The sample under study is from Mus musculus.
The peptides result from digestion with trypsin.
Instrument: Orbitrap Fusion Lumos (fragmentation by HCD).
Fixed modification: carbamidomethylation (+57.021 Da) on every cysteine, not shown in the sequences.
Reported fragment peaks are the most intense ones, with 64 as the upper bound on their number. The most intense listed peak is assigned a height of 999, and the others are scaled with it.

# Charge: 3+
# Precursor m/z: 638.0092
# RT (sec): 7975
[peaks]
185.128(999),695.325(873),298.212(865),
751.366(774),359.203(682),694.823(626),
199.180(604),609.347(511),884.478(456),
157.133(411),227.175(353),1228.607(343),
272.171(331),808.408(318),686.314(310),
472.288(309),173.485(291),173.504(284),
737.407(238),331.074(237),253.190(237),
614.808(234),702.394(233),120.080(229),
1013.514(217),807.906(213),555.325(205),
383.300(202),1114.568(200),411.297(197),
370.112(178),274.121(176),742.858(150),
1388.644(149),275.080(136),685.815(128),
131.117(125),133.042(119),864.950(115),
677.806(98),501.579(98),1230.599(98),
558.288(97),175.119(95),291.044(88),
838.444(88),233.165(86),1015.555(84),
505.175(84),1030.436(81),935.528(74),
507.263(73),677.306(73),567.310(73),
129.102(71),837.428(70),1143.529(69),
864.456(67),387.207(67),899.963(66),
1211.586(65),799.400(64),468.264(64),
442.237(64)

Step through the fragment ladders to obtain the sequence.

Charge 3+ and m/z 638.0092 put the neutral mass of the precursor at 1911.006 Da.

y ions: C-terminus first, starting mass water plus a proton (19.018):
y1 175.119: +156.101 = R
y2 272.171: +97.052 = P
y3 359.203: +87.032 = S
y4 472.288: +113.085 = L/I
y5 609.347: +137.059 = H
y6 737.407: +128.060 = Q
y7 884.478: +147.071 = F
y8 1013.514: +129.036 = E
y9 1114.568: +101.054 = T
y10 1228.607: +114.039 = N
y11 1388.644: +160.037 = C(+57.02)
Last y ion to whole peptide (MH+): 523.37 = a stretch that the mass alone does not identify

Here is the b series, read from the N-terminus and starting from a proton (1.007):
b2 185.128: +184.121 = a gap that fits A + L/I (order open)
b3 298.212: +113.084 = L/I
b4 411.297: +113.085 = L/I

Given the precursor mass, the b ion at 411.297 and the y ion at 1388.644 break bonds that are 113.08 apart: L/I

So far the sequence reads [184.121]LLLCNTEFQHLSPR, with masses in place of the unread parts. Any L could be I.

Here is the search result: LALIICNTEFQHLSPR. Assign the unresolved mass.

184.121: LA, 184.121 by calculation
Whole peptide: calculated 1911.004 Da, measured 1911.006.

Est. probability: 99%
Annotated peaks: y1 +R 175.12, y2 +P 272.17, y3 +S 359.20, y4 +L 472.29, y5 +H 609.35, y6 +Q 737.41, y7 +F 884.48, y8 +E 1013.51, y8^2 507.26, y9 +T 1114.57, y10 +N 1228.61, y10^2 614.81, y11 +C 1388.64, y11^2 694.82, y12^2 +I 751.37, y13^2 +I 807.91, y14^2 +L 864.46, y15^2 +A 899.96, b2 +LA 185.13, b3 +L 298.21, b4 +I 411.30, y10-NH3 1211.59, y11-H2O^2 685.82, y11-NH3^2 686.31, y12-NH3^2 742.86, y13-NH3^2 799.40, a2 157.13, a4 383.30, internal LI-CO 199.18, internal LI 227.18, internal IC 274.12, internal CN 275.08, internal IIC 387.21, internal CNTE 505.18, F immonium 120.08, C(cam) immonium 133.04, y11^2 isotope 695.33, y13^2 isotope 808.41, y14^2 isotope 864.95